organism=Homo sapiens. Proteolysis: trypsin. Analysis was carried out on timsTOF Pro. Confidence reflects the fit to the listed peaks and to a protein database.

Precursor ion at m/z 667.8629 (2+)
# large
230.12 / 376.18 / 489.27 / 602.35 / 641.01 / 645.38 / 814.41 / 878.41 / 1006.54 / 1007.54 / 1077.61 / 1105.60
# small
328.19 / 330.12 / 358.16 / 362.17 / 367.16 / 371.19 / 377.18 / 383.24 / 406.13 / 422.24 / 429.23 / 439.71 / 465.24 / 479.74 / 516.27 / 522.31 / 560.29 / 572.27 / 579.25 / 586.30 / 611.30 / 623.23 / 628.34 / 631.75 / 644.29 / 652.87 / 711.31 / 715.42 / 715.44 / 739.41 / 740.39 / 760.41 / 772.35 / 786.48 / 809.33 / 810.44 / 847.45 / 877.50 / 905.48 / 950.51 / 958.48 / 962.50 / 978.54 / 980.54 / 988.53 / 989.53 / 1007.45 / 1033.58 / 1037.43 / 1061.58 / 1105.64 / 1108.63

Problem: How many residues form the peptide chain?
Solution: The peptide has 11 residues.

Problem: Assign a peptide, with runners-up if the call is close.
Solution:
* LDFLRPYTVPN (0.98)

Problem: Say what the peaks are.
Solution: 230.12 y2; 362.17 int PYT; 376.18 b3; 489.27 b4; 628.34 b5-NH3; 645.38 b5; 877.50 a7; 905.48 b7; 988.53 b8-H2O; 1006.54 b8; 1077.61 a9; 1105.60 b9

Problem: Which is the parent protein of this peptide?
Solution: Proteasome subunit beta type-7 (PSMB7, Q99436), residues 226 to 236.

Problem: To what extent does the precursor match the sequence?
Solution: From the calculated m/z, 667.8588, an error of +6.1 ppm follows.

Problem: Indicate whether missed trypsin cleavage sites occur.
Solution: None were missed.

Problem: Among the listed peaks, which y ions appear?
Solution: y2.